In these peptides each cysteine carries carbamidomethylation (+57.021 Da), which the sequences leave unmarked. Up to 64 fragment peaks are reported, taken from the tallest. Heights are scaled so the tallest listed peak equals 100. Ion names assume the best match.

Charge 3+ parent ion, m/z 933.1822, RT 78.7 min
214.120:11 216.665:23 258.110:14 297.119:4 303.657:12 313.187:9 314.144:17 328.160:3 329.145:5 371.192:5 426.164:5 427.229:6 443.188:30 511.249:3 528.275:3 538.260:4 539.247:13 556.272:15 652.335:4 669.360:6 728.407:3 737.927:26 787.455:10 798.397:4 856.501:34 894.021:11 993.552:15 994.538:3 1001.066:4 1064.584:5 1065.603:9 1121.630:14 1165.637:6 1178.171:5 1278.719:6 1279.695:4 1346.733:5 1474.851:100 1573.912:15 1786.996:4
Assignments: 856.50 (y7) | 993.55 (y8) | 1064.58 (y9) | 1165.64 (y10) | 1278.72 (y11) | 1474.85 (y13) | 737.93 (y13++) | 1573.91 (y14) | 787.46 (y14++) | 1787.00 (y16) | 894.02 (y16++) | 1121.63 (y20++) | 1178.17 (y21++) | 314.14 (b3) | 443.19 (b4) | 556.27 (b5) | 669.36 (b6) | 798.40 (b7) | 297.12 (b3-NH3) | 426.16 (b4-NH3) | 538.26 (b5-H2O) | 539.25 (b5-NH3) | 652.34 (b6-NH3) | 528.28 (a5) | 214.12 (internal NV) | 258.11 (internal QE) | 313.19 (internal VNV) | 328.16 (internal NVN) | 329.15 (internal AQE) | 371.19 (internal QEI) | 427.23 (internal NVNV)
Shortlist: {"NAQEILENVNVVPVLTAHPTQVQRK": 0.99}
Theoretical neutral mass: 2796.5246 Da
Precursor error: +0.1 ppm
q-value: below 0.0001
From protein: Phosphoenolpyruvate carboxylase (ppc, Q8DV10)
Residues: 121-145
Precursor neutral mass: 2796.525 Da
Residues the ladder does not order: N1-Q3, N8-V9, N10-V11, P13-V14, P19-K25

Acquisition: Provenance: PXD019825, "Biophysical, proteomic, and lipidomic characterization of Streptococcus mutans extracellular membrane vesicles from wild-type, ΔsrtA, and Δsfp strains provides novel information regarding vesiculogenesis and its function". Species sampled: Streptococcus mutans serotype C. Sample conditions: material: cytoplasmic membrane; medium: Terleckyj defined medium; genotype: wild type. The enzyme used for digestion was trypsin. The experiment used Q Exactive HF as its mass spectrometer.